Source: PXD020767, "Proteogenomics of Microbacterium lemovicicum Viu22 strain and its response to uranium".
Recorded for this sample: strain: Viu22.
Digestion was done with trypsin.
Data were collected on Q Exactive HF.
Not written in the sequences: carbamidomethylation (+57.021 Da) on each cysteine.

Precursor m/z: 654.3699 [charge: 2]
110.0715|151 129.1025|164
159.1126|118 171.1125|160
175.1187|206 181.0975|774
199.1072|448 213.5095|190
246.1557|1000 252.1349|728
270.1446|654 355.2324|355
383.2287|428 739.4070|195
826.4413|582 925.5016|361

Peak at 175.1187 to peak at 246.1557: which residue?
They sit 71.0370 apart, and that matches alanine (A) (residue mass 71.0371).

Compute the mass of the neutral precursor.
1306.725 Da, i.e. (m/z − 1.00728) × 2.

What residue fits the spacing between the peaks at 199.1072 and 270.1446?
The observed gap, 71.0374, agrees with the residue mass of alanine (A), 71.0371.

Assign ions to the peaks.
171.1125  a2
175.1187  y1
181.0975  b2-H2O
199.1072  b2
246.1557  y2
252.1349  b3-H2O
270.1446  b3
355.2324  a4
383.2287  b4
739.4070  y7
826.4413  y8
925.5016  y9

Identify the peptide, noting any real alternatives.
PTAIVSPLPADAR [0.99]

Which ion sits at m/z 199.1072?
The ion at m/z 199.1072 is b2, corresponding to the first 2 residues (PT), charge 1+.

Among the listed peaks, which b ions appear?
b2, b3 and b4.

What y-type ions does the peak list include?
y1, y2, y7, y8 and y9.